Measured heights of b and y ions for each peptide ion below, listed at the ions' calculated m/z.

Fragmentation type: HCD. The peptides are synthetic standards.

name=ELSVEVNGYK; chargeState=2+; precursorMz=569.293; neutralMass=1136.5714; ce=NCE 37
| m/e | RelativeIntensity | ion |
| ----- | ----- | ----- |
| 147.113 | 223 | y1 |
| 243.134 | 190 | b2 |
| 310.176 | 158 | y2 |
| 330.166 | 39 | b3 |
| 367.198 | 402 | y3 |
| 481.241 | 579 | y4 |
| 580.309 | 501 | y5 |
| 709.352 | 999 | y6 |
| 808.420 | 261 | y7 |
| 895.452 | 660 | y8 |
| 1008.536 | 18 | y9 |

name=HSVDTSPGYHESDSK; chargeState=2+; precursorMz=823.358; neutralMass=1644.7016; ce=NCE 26
| m/e | RelativeIntensity | ion |
| ----- | ----- | ----- |
| 225.098 | 999 | b2 |
| 234.145 | 437 | y2 |
| 324.167 | 271 | b3 |
| 436.204 | 270 | y4 |
| 439.194 | 536 | b4 |
| 540.241 | 146 | b5 |
| 565.246 | 101 | y5 |
| 627.273 | 638 | b6 |
| 702.305 | 175 | y6 |
| 706.789 | 529 | b13^2 |
| 750.305 | 322 | b14^2 |
| 754.829 | 432 | y14^2 |
| 1019.443 | 912 | y9 |
| 1106.475 | 326 | y10 |
| 1207.523 | 652 | y11 |
| 1322.550 | 373 | y12 |
| 1412.571 | 324 | b13 |
| 1421.618 | 412 | y13 |
| 1508.650 | 96 | y14 |

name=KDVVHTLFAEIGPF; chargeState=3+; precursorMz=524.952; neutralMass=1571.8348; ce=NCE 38
| m/e | RelativeIntensity | ion |
| ----- | ----- | ----- |
| 166.086 | 156 | y1 |
| 244.129 | 42 | b2 |
| 263.139 | 999 | y2 |
| 320.160 | 200 | y3 |
| 340.690 | 47 | b6^2 |
| 343.198 | 38 | b3 |
| 397.232 | 65 | b7^2 |
| 433.245 | 22 | y4 |
| 470.766 | 74 | b8^2 |
| 506.285 | 115 | b9^2 |
| 562.287 | 34 | y5 |
| 570.806 | 168 | b10^2 |
| 579.325 | 56 | b5 |
| 680.373 | 47 | b6 |
| 793.457 | 73 | b7 |
| 940.525 | 81 | b8 |
| 1011.562 | 113 | b9 |
| 1140.605 | 231 | b10 |

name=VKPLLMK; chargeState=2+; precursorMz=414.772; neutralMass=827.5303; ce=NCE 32
| m/e | RelativeIntensity | ion |
| ----- | ----- | ----- |
| 147.113 | 146 | y1 |
| 228.171 | 79 | b2 |
| 278.153 | 204 | y2 |
| 301.191 | 97 | y5^2 |
| 365.238 | 51 | y6^2 |
| 391.237 | 258 | y3 |
| 504.321 | 96 | y4 |
| 601.374 | 999 | y5 |
| 729.469 | 53 | y6 |

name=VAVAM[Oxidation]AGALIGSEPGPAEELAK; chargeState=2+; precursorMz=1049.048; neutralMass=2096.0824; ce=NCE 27
| m/e | RelativeIntensity | ion |
| ----- | ----- | ----- |
| 218.150 | 66 | y2 |
| 270.181 | 42 | b3 |
| 331.234 | 61 | y3 |
| 341.218 | 59 | b4 |
| 488.254 | 47 | b5 |
| 559.291 | 157 | b6 |
| 616.312 | 80 | b7 |
| 687.349 | 308 | b8 |
| 757.409 | 71 | y7 |
| 800.433 | 366 | b9 |
| 814.430 | 89 | y8 |
| 911.483 | 849 | y9 |
| 913.518 | 218 | b10 |
| 1040.526 | 199 | y10 |
| 1127.558 | 186 | y11 |
| 1184.579 | 999 | y12 |
| 1186.614 | 66 | b13 |
| 1297.663 | 504 | y13 |
| 1410.747 | 308 | y14 |
| 1481.785 | 55 | y15 |
| 1538.806 | 203 | y16 |
| 1609.843 | 120 | y17 |

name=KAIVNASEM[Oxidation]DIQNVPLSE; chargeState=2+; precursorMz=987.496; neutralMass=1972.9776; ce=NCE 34
| m/e | RelativeIntensity | ion |
| ----- | ----- | ----- |
| 148.060 | 71 | y1 |
| 200.139 | 33 | b2 |
| 235.092 | 349 | y2 |
| 313.223 | 86 | b3 |
| 348.177 | 95 | y3 |
| 412.292 | 145 | b4 |
| 445.229 | 999 | y4 |
| 480.745 | 12 | b9^2 |
| 526.335 | 34 | b5 |
| 538.258 | 66 | b10^2 |
| 544.298 | 39 | y5 |
| 594.800 | 16 | b11^2 |
| 597.372 | 99 | b6 |
| 658.341 | 17 | y6 |
| 658.829 | 21 | b12^2 |
| 684.404 | 53 | b7 |
| 715.851 | 34 | b13^2 |
| 765.385 | 54 | b14^2 |
| 813.446 | 72 | b8 |
| 960.482 | 32 | b9 |
| 1075.509 | 186 | b10 |
| 1188.593 | 92 | b11 |
| 1316.651 | 21 | b12 |
| 1430.694 | 22 | b13 |

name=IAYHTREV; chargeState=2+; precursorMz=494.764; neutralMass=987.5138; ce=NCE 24
| m/e | RelativeIntensity | ion |
| ----- | ----- | ----- |
| 118.086 | 8 | y1 |
| 185.128 | 219 | b2 |
| 247.129 | 10 | y2 |
| 321.172 | 241 | y5^2 |
| 348.192 | 56 | b3 |
| 371.703 | 26 | b6^2 |
| 402.704 | 999 | y6^2 |
| 436.225 | 139 | b7^2 |
| 438.222 | 540 | y7^2 |
| 485.251 | 103 | b4 |
| 504.278 | 283 | y4 |
| 586.298 | 28 | b5 |
| 641.337 | 422 | y5 |
| 742.399 | 27 | b6 |
| 804.400 | 434 | y6 |
| 875.437 | 148 | y7 |

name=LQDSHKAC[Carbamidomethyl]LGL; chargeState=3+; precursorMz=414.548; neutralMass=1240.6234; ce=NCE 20
| m/e | RelativeIntensity | ion |
| ----- | ----- | ----- |
| 132.102 | 312 | y1 |
| 189.123 | 265 | y2 |
| 242.150 | 192 | b2 |
| 291.138 | 22 | b5^2 |
| 302.207 | 18 | y3 |
| 331.189 | 17 | y6^2 |
| 355.185 | 6 | b6^2 |
| 357.177 | 65 | b3 |
| 390.704 | 5 | b7^2 |
| 399.718 | 34 | y7^2 |
| 443.234 | 140 | y8^2 |
| 470.719 | 99 | b8^2 |
| 500.748 | 589 | y9^2 |
| 527.261 | 240 | b9^2 |
| 533.275 | 43 | y5 |
| 555.772 | 999 | b10^2 |
| 564.777 | 784 | y10^2 |
| 581.268 | 19 | b5 |
| 661.370 | 42 | y6 |
| 709.363 | 5 | b6 |
| 780.400 | 4 | b7 |
| 798.429 | 6 | y7 |
| 885.461 | 8 | y8 |
| 940.431 | 12 | b8 |

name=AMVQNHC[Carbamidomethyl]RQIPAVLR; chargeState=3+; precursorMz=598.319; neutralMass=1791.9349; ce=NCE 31
| m/e | RelativeIntensity | ion |
| ----- | ----- | ----- |
| 175.119 | 89 | y1 |
| 203.085 | 237 | b2 |
| 278.184 | 82 | y5^2 |
| 302.153 | 50 | b3 |
| 458.309 | 17 | y4 |
| 476.806 | 55 | y8^2 |
| 499.226 | 55 | b8^2 |
| 555.361 | 466 | y5 |
| 556.821 | 166 | y9^2 |
| 563.256 | 235 | b9^2 |
| 619.798 | 140 | b10^2 |
| 625.351 | 200 | y10^2 |
| 668.445 | 16 | y6 |
| 682.372 | 485 | y11^2 |
| 703.843 | 36 | b12^2 |
| 746.402 | 781 | y12^2 |
| 753.377 | 40 | b13^2 |
| 795.936 | 999 | y13^2 |
| 861.456 | 73 | y14^2 |

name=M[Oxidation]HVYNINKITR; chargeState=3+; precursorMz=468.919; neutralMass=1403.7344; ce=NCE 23
| m/e | RelativeIntensity | ion |
| ----- | ----- | ----- |
| 175.119 | 34 | y1 |
| 259.176 | 89 | y4^2 |
| 276.167 | 133 | y2 |
| 285.102 | 304 | b2 |
| 316.198 | 160 | y5^2 |
| 331.142 | 75 | b5^2 |
| 372.740 | 125 | y6^2 |
| 384.170 | 180 | b3 |
| 387.684 | 32 | b6^2 |
| 389.251 | 529 | y3 |
| 429.761 | 30 | y7^2 |
| 511.293 | 572 | y8^2 |
| 517.346 | 347 | y4 |
| 547.233 | 70 | b4 |
| 560.827 | 999 | y9^2 |
| 629.357 | 416 | y10^2 |
| 631.389 | 405 | y5 |
| 661.276 | 437 | b5 |
| 744.473 | 34 | y6 |
| 774.360 | 196 | b6 |
| 888.403 | 115 | b7 |

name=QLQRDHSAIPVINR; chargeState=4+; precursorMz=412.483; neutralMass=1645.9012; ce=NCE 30
| m/e | RelativeIntensity | ion |
| ----- | ----- | ----- |
| 175.119 | 321 | y1 |
| 201.627 | 31 | y3^2 |
| 242.150 | 15 | b2 |
| 289.162 | 253 | y2 |
| 299.687 | 159 | y5^2 |
| 370.208 | 7 | b3 |
| 374.540 | 17 | y10^3 |
| 389.701 | 115 | b6^2 |
| 402.246 | 999 | y3 |
| 433.217 | 315 | b7^2 |
| 468.736 | 832 | b8^2 |
| 501.314 | 214 | y4 |
| 525.278 | 558 | b9^2 |
| 561.307 | 49 | y10^2 |
| 573.804 | 29 | b10^2 |
| 598.367 | 211 | y5 |
| 623.339 | 16 | b11^2 |
| 641.337 | 19 | b5 |
| 778.395 | 12 | b6 |
| 936.465 | 25 | b8 |
| 1049.549 | 17 | b9 |

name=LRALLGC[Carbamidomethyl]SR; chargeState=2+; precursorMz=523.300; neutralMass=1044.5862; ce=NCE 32
| m/e | RelativeIntensity | ion |
| ----- | ----- | ----- |
| 175.119 | 329 | y1 |
| 262.151 | 72 | y2 |
| 270.192 | 235 | b2 |
| 296.647 | 16 | y5^2 |
| 312.713 | 12 | b6^2 |
| 341.230 | 57 | b3 |
| 392.729 | 13 | b7^2 |
| 422.182 | 48 | y3 |
| 454.314 | 107 | b4 |
| 466.758 | 173 | y8^2 |
| 479.203 | 436 | y4 |
| 567.398 | 237 | b5 |
| 592.287 | 387 | y5 |
| 624.419 | 185 | b6 |
| 705.371 | 307 | y6 |
| 776.408 | 999 | y7 |
| 784.450 | 171 | b7 |
| 871.482 | 116 | b8 |

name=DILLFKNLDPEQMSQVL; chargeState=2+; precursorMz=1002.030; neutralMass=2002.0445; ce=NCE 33
| m/e | RelativeIntensity | ion |
| ----- | ----- | ----- |
| 132.102 | 98 | y1 |
| 229.118 | 578 | b2 |
| 231.170 | 149 | y2 |
| 342.202 | 999 | b3 |
| 359.229 | 50 | y3 |
| 446.261 | 18 | y4 |
| 455.286 | 406 | b4 |
| 536.805 | 15 | b9^2 |
| 577.301 | 15 | y5 |
| 585.332 | 13 | b10^2 |
| 602.355 | 129 | b5 |
| 649.853 | 23 | b11^2 |
| 713.882 | 53 | b12^2 |
| 779.403 | 59 | b13^2 |
| 822.919 | 17 | b14^2 |
| 844.493 | 169 | b7 |
| 931.455 | 93 | y8 |
| 936.482 | 27 | b16^2 |
| 957.577 | 144 | b8 |
| 1072.604 | 467 | b9 |
| 1298.699 | 68 | b11 |
| 1426.758 | 28 | b12 |

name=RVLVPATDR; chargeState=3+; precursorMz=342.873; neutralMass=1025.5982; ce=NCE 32
| m/e | RelativeIntensity | ion |
| ----- | ----- | ----- |
| 175.119 | 605 | y1 |
| 256.177 | 269 | b2 |
| 280.145 | 176 | y5^2 |
| 290.146 | 48 | y2 |
| 369.261 | 999 | b3 |
| 391.194 | 304 | y3 |
| 462.231 | 673 | y4 |
| 468.329 | 461 | b4 |
| 559.283 | 604 | y5 |
| 636.419 | 11 | b6 |